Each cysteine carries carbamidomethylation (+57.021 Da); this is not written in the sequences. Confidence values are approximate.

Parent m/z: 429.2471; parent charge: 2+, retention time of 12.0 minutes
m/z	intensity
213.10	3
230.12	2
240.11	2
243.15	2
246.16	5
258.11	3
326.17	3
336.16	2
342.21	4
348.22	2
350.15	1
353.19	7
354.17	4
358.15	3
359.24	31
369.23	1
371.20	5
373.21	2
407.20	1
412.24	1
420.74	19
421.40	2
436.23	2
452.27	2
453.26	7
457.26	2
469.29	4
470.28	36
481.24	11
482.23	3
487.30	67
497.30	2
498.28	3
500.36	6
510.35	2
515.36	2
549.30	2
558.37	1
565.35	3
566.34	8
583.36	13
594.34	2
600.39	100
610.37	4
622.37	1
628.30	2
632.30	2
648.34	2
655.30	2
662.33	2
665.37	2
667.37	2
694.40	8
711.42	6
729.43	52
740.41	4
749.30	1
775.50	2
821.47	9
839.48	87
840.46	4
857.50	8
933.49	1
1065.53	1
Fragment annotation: 246.16 is y2; 359.24 is y3; 487.30 is y4; 600.39 is y5; 729.43 is y6; 258.11 is b2; 371.20 is b3; 342.21 is y3-NH3; 469.29 is y4-H2O; 470.28 is y4-NH3; 583.36 is y5-NH3; 711.42 is y6-H2O; 353.19 is b3-H2O; 354.17 is b3-NH3; 481.24 is b4-H2O; 482.23 is b4-NH3; 665.37 is b6-H2O; 230.12 is a2
Possible peptides:
#1 QELQLAR, near certain
Calculated monoisotopic mass: 856.4767 Da; Error: +3.5 ppm; Explained intensity: 61%; Backbone bonds with an ion: 5 of 6; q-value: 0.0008; Measured neutral mass: 856.480 Da; Order taken from the database: A6-R7

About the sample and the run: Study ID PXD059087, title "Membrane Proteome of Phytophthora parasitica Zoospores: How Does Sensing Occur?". Organism: Phytophthora nicotianae. The sample was digested using trypsin. Recorded on timsTOF Pro.